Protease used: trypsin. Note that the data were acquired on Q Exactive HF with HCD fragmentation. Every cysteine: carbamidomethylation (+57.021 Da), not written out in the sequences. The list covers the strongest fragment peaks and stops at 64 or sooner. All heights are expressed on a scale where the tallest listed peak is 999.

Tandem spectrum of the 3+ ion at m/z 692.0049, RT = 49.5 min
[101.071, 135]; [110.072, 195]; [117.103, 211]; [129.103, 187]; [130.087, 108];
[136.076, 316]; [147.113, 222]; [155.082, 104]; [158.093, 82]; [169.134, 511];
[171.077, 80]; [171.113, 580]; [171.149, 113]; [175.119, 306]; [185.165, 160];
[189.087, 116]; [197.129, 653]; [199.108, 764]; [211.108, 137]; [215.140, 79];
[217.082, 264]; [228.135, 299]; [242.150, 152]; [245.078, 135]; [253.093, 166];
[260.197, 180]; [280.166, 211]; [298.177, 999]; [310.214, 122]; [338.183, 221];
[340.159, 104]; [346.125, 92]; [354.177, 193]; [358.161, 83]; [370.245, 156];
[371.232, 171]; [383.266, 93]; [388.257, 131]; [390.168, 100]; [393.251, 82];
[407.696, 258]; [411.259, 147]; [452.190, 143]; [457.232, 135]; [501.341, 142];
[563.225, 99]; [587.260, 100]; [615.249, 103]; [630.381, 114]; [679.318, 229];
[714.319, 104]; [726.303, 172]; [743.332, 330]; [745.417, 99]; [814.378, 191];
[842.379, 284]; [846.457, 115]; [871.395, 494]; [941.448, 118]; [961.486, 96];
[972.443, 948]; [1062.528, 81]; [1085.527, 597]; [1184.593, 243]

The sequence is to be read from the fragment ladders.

Converting the precursor at m/z 692.0049 (3+) to neutral mass gives 2072.993 Da.

y-ion series, C-terminus onward, starting at 19.018 (water plus a proton):
y1 147.113: +128.095 = K
y2 260.197: +113.084 = L/I
y3 388.257: +128.060 = Q
y4 501.341: +113.084 = L/I
y5 630.381: +129.040 = E
y6 745.417: +115.036 = D
y7 846.457: +101.040 = T
y8 961.486: +115.029 = D
y9 1062.528: +101.042 = T
From the last y ion to the intact peptide (MH+): 1011.47 = residues left unassigned

b series, N-terminal residue first, counted from a proton (1.007):
b2 228.135: +227.128 = possibly A + R, or L/I + N, or Q + V
b 679.318: +451.183 = residues left unassigned
b 842.379: +163.061 = Y
b 941.448: +99.069 = V

The complement of y 1062.528 lies 71.03 from b 941.448: A

That gives [227.128 Da][451.183 Da]YVATDTDELQLK; these steps do not settle the rest. L is written for L/I.

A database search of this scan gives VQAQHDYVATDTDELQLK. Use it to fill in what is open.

Gap 227.128 -> VQ (227.127)
Gap 451.183 -> AQHD (451.182)
Whole peptide: calculated 2073.001 Da, measured 2072.993.

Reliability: 99%
Explained peaks:
147.113  y1 +K
260.197  y2 +L
388.257  y3 +Q
501.341  y4 +L
630.381  y5 +E
745.417  y6 +D
846.457  y7 +T
961.486  y8 +D
1062.528  y9 +T
228.135  b2 +VQ
679.318  b6
340.159  b6^2+
842.379  b7 +Y
941.448  b8 +V
129.103  y1-H2O
130.087  y1-NH3
370.245  y3-H2O
371.232  y3-NH3
211.108  b2-NH3
346.125  internal TDE
358.161  internal DEL
452.190  internal AQHD
101.071  Imm-Q
110.072  Imm-H
136.076  Imm-Y